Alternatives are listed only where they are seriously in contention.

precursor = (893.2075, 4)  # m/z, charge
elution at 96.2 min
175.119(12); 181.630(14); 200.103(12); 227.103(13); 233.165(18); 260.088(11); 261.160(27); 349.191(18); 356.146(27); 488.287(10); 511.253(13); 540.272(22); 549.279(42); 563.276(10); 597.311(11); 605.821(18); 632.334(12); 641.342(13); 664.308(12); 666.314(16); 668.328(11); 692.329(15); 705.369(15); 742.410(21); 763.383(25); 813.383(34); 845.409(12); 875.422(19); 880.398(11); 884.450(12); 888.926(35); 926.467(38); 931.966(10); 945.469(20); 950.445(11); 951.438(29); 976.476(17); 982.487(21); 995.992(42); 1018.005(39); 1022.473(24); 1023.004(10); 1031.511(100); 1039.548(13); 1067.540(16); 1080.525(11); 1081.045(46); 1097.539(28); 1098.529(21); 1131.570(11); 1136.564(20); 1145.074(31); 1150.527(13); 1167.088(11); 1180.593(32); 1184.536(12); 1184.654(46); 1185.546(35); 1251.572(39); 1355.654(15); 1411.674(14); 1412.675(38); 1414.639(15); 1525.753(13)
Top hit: QSKPVTTPEEIAQVATISANGDKDIGNIIS[+27.9949]DAMK
Estimated confidence: 0.40
Lower-ranked matches: something else, probability 0.60
Neutral mass: 3568.801 Da
Fragment matches: 349.191 y(3) +AMK | 692.329 y(6) +IS[+27.9949]D | 976.476 y(9) +GNI | 845.409 y(16)++ | 888.926 y(17)++ +S | 945.469 y(18)++ +I | 995.992 y(19)++ +T | 1031.511 y(20)++ +A | 1081.045 y(21)++ +V | 1145.074 y(22)++ +Q | 1180.593 y(23)++ +A | 742.410 b(7) | 1097.539 b(10) +PEE | 549.279 b(10)++ | 605.821 b(11)++ +I | 641.342 b(12)++ +A | 705.369 b(13)++ +Q | 884.450 b(26)+++ | 1023.004 y(20)-NH3++ | 1136.564 y(22)-NH3++ | 1080.525 b(10)-NH3 | 597.311 b(11)-NH3++ | 632.334 b(12)-H2O++ | 200.103 internal AQ | 227.103 internal PE | 356.146 internal PEE | 668.328 internal PEEIAQ

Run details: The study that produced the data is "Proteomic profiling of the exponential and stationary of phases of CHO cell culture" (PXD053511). Species of origin: Cricetulus griseus. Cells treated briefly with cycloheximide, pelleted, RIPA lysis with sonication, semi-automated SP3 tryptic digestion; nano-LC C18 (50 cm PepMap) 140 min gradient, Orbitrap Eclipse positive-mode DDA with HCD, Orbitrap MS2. Experimental condition: strain: CHO-K1GS (non-antibody producing); material: cell pellet; medium: CD FortiCHO with 4 mM L-glutamine; treatment: cycloheximide before harvest; dose: 100 µg/ml for 5 min; time: 96 h (exponential phase). Proteolytic enzyme: trypsin. Spectra from Orbitrap Eclipse, fragmentation method HCD.